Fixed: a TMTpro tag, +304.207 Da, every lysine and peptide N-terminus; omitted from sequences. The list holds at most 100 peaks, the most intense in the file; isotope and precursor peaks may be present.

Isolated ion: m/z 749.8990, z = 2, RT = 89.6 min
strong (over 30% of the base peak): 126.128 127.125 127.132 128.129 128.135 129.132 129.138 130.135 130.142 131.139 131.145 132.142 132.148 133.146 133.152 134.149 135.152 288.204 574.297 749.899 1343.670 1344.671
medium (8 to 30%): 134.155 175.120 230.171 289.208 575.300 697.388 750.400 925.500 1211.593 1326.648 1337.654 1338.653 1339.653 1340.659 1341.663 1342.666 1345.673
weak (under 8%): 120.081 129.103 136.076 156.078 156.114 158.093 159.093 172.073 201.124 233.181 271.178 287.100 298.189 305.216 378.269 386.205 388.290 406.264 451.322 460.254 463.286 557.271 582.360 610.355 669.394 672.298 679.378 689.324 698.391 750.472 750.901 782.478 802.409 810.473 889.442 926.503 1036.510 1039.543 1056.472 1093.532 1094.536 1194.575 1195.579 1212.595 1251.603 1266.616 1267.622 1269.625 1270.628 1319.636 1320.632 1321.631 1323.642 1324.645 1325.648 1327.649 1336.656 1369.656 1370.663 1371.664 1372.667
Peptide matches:
- TGFSLDNGDLR (99%)
Mods: only the fixed ones
Elemental formula: C58[13C]7H104N16[15N]2O22
Calculated mass: 1497.7748 Da
Explained intensity: 78%
Bond coverage: 9 of 10
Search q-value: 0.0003
Organism: Mus musculus
Measured neutral mass: 1497.783 Da
Peak identities: imm F 120.081, tag reporter 126.128, tag reporter 127.125, tag reporter 127.132, tag reporter 128.129, tag reporter 128.135, tag reporter 129.132, tag reporter 129.138, tag reporter 130.135, tag reporter 130.142, tag reporter 131.139, tag reporter 131.145, tag reporter 132.142, tag reporter 132.148, tag reporter 133.146, tag reporter 133.152, tag reporter 134.149, tag reporter 134.155, tag reporter 135.152, y(1)-NH3+ 158.093, internal NG 172.073, y(1)+ 175.120, internal SL 201.124, y(2)-NH3+ 271.178, internal DNG 287.100, y(2)+ 288.204, y(2)+ isotope 289.208, intact tag 305.216, a(1)+ 378.269, y(3)-NH3+ 386.205, b(1)+ 406.264, y(4)+ 460.254, b(2)+ 463.286, y(5)-NH3+ 557.271, y(5)+ 574.297, y(5)+ isotope 575.300, a(3)+ 582.360, b(3)+ 610.355, a(4)+ 669.394, y(6)-NH3+ 672.298, b(4)-H2O+ 679.378, y(6)+ 689.324, b(4)+ 697.388, b(4)+ isotope 698.391, precursor++ 749.899, precursor++ isotope 750.400, precursor++ 2nd isotope 750.901, a(5)+ 782.478, y(7)+ 802.409, b(5)+ 810.473, y(8)+ 889.442, b(6)+ 925.500, b(6)+ isotope 926.503, y(9)+ 1036.510, b(7)+ 1039.543, y(10)+ 1093.532, y(10)+ isotope 1094.536, b(9)-NH3+ 1194.575, b(9)-NH3+ isotope 1195.579, b(9)+ 1211.593, b(9)+ isotope 1212.595

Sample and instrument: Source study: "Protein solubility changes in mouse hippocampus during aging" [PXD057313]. The sample material stems from Mus musculus. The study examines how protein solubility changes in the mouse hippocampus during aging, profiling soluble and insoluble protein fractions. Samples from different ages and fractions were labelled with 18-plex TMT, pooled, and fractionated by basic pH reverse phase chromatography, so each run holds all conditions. Sample conditions: run type: fraction series; material: hippocampus; fraction: 40. Enzyme used for proteolysis: trypsin. Instrument used: Orbitrap Exploris 480. Fragmentation used: HCD.